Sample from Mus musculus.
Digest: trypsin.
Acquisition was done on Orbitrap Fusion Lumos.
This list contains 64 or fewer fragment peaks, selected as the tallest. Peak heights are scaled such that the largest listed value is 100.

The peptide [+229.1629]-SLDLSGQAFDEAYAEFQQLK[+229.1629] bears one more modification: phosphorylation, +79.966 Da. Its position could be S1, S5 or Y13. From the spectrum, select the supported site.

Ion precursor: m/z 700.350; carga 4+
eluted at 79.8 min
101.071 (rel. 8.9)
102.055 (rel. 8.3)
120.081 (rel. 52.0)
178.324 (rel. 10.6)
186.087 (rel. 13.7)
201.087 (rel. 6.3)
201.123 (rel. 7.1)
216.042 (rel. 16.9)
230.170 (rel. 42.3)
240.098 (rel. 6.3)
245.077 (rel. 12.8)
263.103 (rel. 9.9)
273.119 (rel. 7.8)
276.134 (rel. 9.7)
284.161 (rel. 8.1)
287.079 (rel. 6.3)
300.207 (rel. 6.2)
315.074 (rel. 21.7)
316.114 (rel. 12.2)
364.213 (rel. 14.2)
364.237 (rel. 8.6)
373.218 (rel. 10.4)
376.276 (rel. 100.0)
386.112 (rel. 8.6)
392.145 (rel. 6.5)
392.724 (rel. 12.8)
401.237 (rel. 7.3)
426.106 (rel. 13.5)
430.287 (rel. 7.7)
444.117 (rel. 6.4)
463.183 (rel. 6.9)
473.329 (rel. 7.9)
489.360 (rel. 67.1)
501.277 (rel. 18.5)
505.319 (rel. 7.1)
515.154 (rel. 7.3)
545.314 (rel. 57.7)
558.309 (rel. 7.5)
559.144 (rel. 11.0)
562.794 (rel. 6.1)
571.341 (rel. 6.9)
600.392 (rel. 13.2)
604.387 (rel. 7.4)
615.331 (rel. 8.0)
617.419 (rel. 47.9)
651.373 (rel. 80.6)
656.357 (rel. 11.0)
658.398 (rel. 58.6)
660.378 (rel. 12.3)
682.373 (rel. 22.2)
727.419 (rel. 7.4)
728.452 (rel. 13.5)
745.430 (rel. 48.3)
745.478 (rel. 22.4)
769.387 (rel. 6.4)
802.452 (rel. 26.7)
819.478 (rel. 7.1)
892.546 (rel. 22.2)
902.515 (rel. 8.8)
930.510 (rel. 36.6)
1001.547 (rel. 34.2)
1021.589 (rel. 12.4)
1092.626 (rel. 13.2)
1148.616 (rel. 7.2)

The fragment evidence, b5 at 745.430, b7 at 930.510 and b8 at 1001.547, agrees with Y13 but not with S5. The site that agrees with b3 at 545.314, b4 at 658.398 and b5 at 745.430 is Y13 and not S1. The modified site is Y13, giving [+229.1629]-SLDLSGQAFDEAY[+79.9663]AEFQQLK[+229.1629].

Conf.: very strong, 99%
Annotation:
- immonium Q, 101.071
- immonium E, 102.055
- immonium F, 120.081
- internal-GQ, 186.087
- internal-EA, 201.087
- internal-LS, 201.123
- immonium Y(ph), 216.042
- cleaved tag, 230.170
- internal-DE, 245.077
- internal-FD, 263.103
- internal-SGQ, 273.119
- internal-FQ, 276.134
- internal-AY[+79.9663]-CO, 287.079
- internal-AY[+79.9663], 315.074
- internal-DEA, 316.114
- y1, 376.276
- internal-AY[+79.9663]A, 386.112
- internal-FDE, 392.145
- internal-EAY[+79.9663]-H2O, 426.106
- b2, 430.287
- internal-EAY[+79.9663], 444.117
- internal-AFDE, 463.183
- y2, 489.360
- internal-EAY[+79.9663]A, 515.154
- b3, 545.314
- internal-DEAY[+79.9663], 559.144
- y3-NH3, 600.392
- y3, 617.419
- b4, 658.398
- b5-H2O, 727.419
- y4-NH3, 728.452
- b5, 745.430
- y4, 745.478
- b6, 802.452
- y5, 892.546
- a7, 902.515
- b7, 930.510
- b8, 1001.547
- y6, 1021.589
- y7, 1092.626
- b9, 1148.616